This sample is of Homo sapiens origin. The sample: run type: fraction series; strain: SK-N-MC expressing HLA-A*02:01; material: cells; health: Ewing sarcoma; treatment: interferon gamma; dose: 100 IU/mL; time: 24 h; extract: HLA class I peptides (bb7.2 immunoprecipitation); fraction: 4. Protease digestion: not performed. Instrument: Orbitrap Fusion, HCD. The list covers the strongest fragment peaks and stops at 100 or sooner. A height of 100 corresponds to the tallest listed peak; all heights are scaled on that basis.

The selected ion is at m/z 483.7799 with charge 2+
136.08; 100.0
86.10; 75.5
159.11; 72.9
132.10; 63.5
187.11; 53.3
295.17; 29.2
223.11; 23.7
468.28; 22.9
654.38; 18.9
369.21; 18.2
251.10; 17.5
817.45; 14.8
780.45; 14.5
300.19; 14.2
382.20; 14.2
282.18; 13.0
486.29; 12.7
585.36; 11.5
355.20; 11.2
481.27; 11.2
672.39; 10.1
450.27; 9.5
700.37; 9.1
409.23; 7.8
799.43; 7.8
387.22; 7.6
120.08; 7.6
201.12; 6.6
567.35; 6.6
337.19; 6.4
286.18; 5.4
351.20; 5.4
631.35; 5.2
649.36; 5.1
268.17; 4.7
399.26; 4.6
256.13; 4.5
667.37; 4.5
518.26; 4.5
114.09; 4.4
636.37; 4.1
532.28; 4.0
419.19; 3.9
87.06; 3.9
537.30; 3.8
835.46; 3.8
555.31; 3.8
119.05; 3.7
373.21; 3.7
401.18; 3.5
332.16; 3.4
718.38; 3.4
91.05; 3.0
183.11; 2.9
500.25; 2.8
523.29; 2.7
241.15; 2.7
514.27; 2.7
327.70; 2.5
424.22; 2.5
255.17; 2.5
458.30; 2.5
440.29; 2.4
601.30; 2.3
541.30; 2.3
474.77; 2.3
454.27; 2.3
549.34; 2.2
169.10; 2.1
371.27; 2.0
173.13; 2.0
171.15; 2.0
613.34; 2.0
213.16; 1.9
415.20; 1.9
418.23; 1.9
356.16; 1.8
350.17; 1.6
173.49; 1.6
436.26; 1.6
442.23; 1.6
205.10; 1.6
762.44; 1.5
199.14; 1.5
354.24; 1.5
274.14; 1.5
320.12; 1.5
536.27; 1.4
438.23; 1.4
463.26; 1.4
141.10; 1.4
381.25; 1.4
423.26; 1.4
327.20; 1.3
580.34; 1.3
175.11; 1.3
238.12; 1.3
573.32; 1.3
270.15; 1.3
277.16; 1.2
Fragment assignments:
mz,ion
86.10,imm. L/I
114.09,y1-H2O
132.10,y1
136.08,imm. Y
159.11,a2
169.10,b2-H2O
171.15,VV-CO internal
173.13,IS-CO internal
183.11,IS-H2O internal
187.11,b2
199.14,VV internal
201.12,IS internal
213.16,VI internal
223.11,SY-CO internal
251.10,SY internal
268.17,SVV-H2O internal
277.16,y2-H2O
282.18,b3-H2O
286.18,SVV internal
295.17,y2
300.19,b3
332.16,VSY-H2O internal
350.17,VSY internal
369.21,b4-H2O
373.21,SVVS internal
382.20,y3
387.22,b4
399.26,VISV internal
458.30,a5
463.26,y4-H2O
468.28,b5-H2O
474.77,p-H2O++
481.27,y4
486.29,b5
567.35,b6-H2O
580.34,y5
585.36,b6
649.36,y6-H2O
654.38,b7-H2O
667.37,y6
672.39,b7
762.44,y7-H2O
780.45,y7
817.45,b8-H2O
835.46,b8
First choice: SVISVVSYL
Match probability: 99%
Calculated mass: 965.5433 Da
Intensity explained: 79%
Cleavages seen: 7 of 8
Protein: Reticulon-3 (RTN3, O95197)
Protein positions: 874-882
Protein's organism: Homo sapiens
Neutral mass: 965.545 Da